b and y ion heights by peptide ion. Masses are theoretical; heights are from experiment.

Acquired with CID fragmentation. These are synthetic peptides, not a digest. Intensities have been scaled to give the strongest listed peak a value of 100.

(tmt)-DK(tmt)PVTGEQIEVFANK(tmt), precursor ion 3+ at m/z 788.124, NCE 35
345.197:16% (b1)
351.731:2% (b2(2+))
354.716:2% (y4(2+))
376.276:14% (y1)
400.258:1% (b3(2+))
449.792:6% (b4(2+))
490.319:43% (y2)
500.316:9% (b5(2+))
528.826:3% (b6(2+))
561.356:63% (y3)
593.348:21% (b7(2+))
657.377:77% (b8(2+))
702.455:6% (b2)
708.424:97% (y4)
713.919:100% (b9(2+))
778.440:47% (b10(2+))
807.493:42% (y5)
827.974:99% (b11(2+))
830.959:2% (y13(2+))
898.576:5% (b4)
901.509:46% (b12(2+))
936.535:77% (y6)
994.049:19% (b14(2+))
999.624:2% (b5)
1009.588:23% (y14(2+))
1049.619:16% (y7)
1056.645:2% (b6)
1177.678:3% (y8)
1185.688:6% (b7)
1313.747:4% (b8)
1363.742:2% (y10)
1426.831:2% (b9)
1555.873:2% (b10)
1654.942:1% (b11)
1660.911:1% (y13)

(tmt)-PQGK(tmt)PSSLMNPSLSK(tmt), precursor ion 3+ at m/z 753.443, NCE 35
376.276:24% (y1)
380.742:5% (y5(2+))
435.284:22% (b4(2+))
455.282:8% (b2)
463.308:34% (y2)
483.810:2% (b5(2+))
512.303:5% (b3)
527.326:10% (b6(2+))
559.826:2% (y8(2+))
570.843:30% (b7(2+))
576.392:18% (y3)
603.342:5% (y9(2+))
627.385:84% (b8(2+))
646.858:5% (y10(2+))
663.424:22% (y4)
692.905:100% (b9(2+))
695.384:6% (y11(2+))
760.477:70% (y5)
798.453:11% (b11(2+))
841.969:18% (b12(2+))
869.561:15% (b4)
874.520:39% (y6)
898.511:17% (b13(2+))
902.524:12% (y13(2+))
942.027:7% (b14(2+))
966.614:5% (b5)
1005.560:26% (y7)
1053.646:10% (b6)
1118.644:3% (y8)
1140.678:1% (b7)
1205.676:2% (y9)
1253.762:3% (b8)
1292.708:1% (y10)
1384.802:5% (b9)
1389.761:10% (y11)
1498.845:6% (b10)

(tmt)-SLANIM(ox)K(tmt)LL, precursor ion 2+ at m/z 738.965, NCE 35
317.202:10% (b1)
430.286:18% (b2)
488.807:2% (y6(2+))
501.323:20% (b3)
524.325:2% (y7(2+))
580.867:4% (y8(2+))
602.444:16% (y3)
615.366:33% (b4)
616.875:54% (b7(2+))
673.418:100% (b8(2+))
728.450:33% (b5)
749.479:9% (y4)
862.563:8% (y5)
875.486:7% (b6)
976.606:19% (y6)
1047.643:15% (y7)
1160.727:10% (y8)

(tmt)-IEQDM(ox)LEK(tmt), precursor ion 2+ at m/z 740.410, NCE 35
343.254:17% (b1)
376.276:40% (y1)
472.297:27% (b2)
505.318:11% (y2)
600.355:10% (b3)
618.402:12% (y3)
715.382:100% (b4)
765.438:42% (y4)
862.418:7% (b5)
880.465:8% (y5)
975.502:7% (b6)
1008.523:14% (y6)
1104.544:30% (b7)
1137.566:22% (y7)

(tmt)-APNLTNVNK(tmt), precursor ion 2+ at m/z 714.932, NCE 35
301.207:35% (b1)
376.276:9% (y1)
398.260:3% (b2)
402.742:3% (y5(2+))
490.319:24% (y2)
512.303:7% (b3)
564.832:24% (y8(2+))
589.387:24% (y3)
625.387:5% (b4)
703.430:17% (y4)
804.478:8% (y5)
840.478:4% (b6)
917.562:16% (y6)
939.546:15% (b7)
1031.605:4% (y7)
1053.589:14% (b8)
1128.657:100% (y8)

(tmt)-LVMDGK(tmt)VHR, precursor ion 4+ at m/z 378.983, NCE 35
156.593:3% (y2(2+))
175.119:4% (y1)
206.127:3% (y3(2+))
256.840:1% (y4(3+))
275.847:57% (y5(3+))
312.178:10% (y2)
314.189:10% (y6(3+))
343.254:14% (b1)
357.869:19% (y7(3+))
384.756:2% (y4(2+))
411.246:8% (y3)
413.266:27% (y5(2+))
442.323:52% (b2)
446.937:4% (b8(3+))
470.780:100% (y6(2+))
536.300:18% (y7(2+))
551.838:12% (b6(2+))
573.363:6% (b3)
601.373:2% (b7(2+))
688.390:10% (b4)

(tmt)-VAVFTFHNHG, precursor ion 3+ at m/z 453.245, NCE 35
213.098:5% (y2)
232.604:12% (y4(2+))
306.138:20% (y5(2+))
327.141:15% (y3)
329.239:3% (b1)
356.662:35% (y6(2+))
400.276:28% (b2)
430.196:37% (y7(2+))
464.200:27% (y4)
479.730:1% (y8(2+))
499.344:100% (b3)
515.249:2% (y9(2+))
516.297:15% (b7(2+))
573.319:17% (b8(2+))
611.268:42% (y5)
641.848:1% (b9(2+))
646.413:51% (b4)
712.316:30% (y6)
747.460:22% (b5)
859.385:3% (y7)
894.529:5% (b6)

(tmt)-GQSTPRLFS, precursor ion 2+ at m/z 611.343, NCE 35
253.118:5% (y2)
261.655:3% (y4(2+))
287.192:10% (b1)
415.250:31% (b2)
428.746:71% (b6(2+))
468.251:4% (y8(2+))
485.288:44% (b7(2+))
502.282:17% (b3)
522.303:4% (y4)
558.822:79% (b8(2+))
603.330:100% (b4)
619.356:21% (y5)
700.383:1% (b5)
720.404:10% (y6)
807.436:18% (y7)
935.495:9% (y8)
969.568:1% (b7)

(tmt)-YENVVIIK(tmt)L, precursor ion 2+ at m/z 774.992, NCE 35
393.234:12% (b1)
489.360:38% (y2)
514.357:2% (y7(2+))
522.276:29% (b2)
578.879:1% (y8(2+))
602.444:35% (y3)
636.319:31% (b3)
709.445:100% (b8(2+))
715.528:39% (y4)
735.387:49% (b4)
814.596:42% (y5)
834.456:47% (b5)
913.665:11% (y6)
947.540:39% (b6)
1027.708:26% (y7)
1060.624:23% (b7)
1156.750:17% (y8)

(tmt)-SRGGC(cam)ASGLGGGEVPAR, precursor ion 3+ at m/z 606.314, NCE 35
175.119:3% (y1)
237.155:1% (b2(2+))
265.666:1% (b3(2+))
343.209:9% (y3)
374.192:4% (b5(2+))
409.711:3% (b6(2+))
428.238:1% (y9(2+))
442.277:42% (y4)
453.227:6% (b7(2+))
456.749:4% (y10(2+))
473.303:9% (b2)
481.737:23% (b8(2+))
500.265:3% (y11(2+))
530.325:9% (b3)
535.783:2% (y12(2+))
538.279:25% (b9(2+))
566.790:14% (b10(2+))
571.320:7% (y5)
587.346:13% (b4)
595.301:18% (b11(2+))
615.798:3% (y13(2+))
623.812:14% (b12(2+))
628.341:7% (y6)
644.309:2% (y14(2+))
672.820:2% (y15(2+))
685.363:14% (y7)
688.333:100% (b13(2+))
737.867:31% (b14(2+))
742.384:53% (y8)
747.377:2% (b5)
750.870:4% (y16(2+))
786.393:10% (b15(2+))
818.414:2% (b6)
821.912:14% (b16(2+))
855.468:6% (y9)
905.446:2% (b7)
912.490:6% (y10)
962.468:5% (b8)
999.522:4% (y11)
1075.552:2% (b9)